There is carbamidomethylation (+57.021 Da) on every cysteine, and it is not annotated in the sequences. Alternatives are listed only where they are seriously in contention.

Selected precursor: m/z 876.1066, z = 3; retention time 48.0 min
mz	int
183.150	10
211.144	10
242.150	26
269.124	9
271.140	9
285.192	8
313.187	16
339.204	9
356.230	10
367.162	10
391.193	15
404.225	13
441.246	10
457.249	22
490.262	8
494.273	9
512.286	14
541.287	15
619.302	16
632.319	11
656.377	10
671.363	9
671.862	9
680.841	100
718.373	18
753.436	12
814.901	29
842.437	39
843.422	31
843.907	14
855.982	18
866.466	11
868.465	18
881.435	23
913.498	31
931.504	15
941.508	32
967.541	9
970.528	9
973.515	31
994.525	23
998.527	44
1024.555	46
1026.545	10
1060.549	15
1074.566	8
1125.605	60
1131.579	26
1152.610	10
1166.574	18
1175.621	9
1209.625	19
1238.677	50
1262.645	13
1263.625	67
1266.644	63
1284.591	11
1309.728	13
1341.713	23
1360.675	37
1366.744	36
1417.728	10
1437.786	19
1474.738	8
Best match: IRLSGEGEVGPGGGPPGDLYVEVSER [99%]
Chemical formula: C113H180N32O40
Calculated mass: 2625.3035 Da
Precursor error: -2.1 ppm
Matched intensity: 45%
Backbone bonds with an ion: 15 of 25
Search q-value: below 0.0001
Protein match: Chaperone protein DnaJ (dnaJ, Q0RP77)
Species: Frankia alni
Measured neutral mass: 2625.298 Da
Order taken from the database: I1-E6, G7-E8, P11-G12, G17-D18, S24-R26
Ion assignments: 269.124 (internal GPGG) | 367.162 (internal PPGD) | 391.193 (y3+) | 490.262 (y4+) | 619.302 (y5+) | 632.319 (y11++) | 656.377 (b6+) | 680.841 (y12++) | 718.373 (y6+) | 814.901 (y16++) | 842.437 (b8+) | 881.435 (y7+) | 941.508 (b9+) | 970.528 (a10+) | 994.525 (y8+) | 998.527 (b10+) | 1152.610 (b12+) | 1166.574 (y10+) | 1209.625 (b13+) | 1263.625 (y11+) | 1266.644 (b14+) | 1360.675 (y12+)

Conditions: The sample was obtained from Frankia alni ACN14a. Sample conditions: strain: ACN14a. Proteins were subjected to digestion with trypsin. Source instrument: Q Exactive.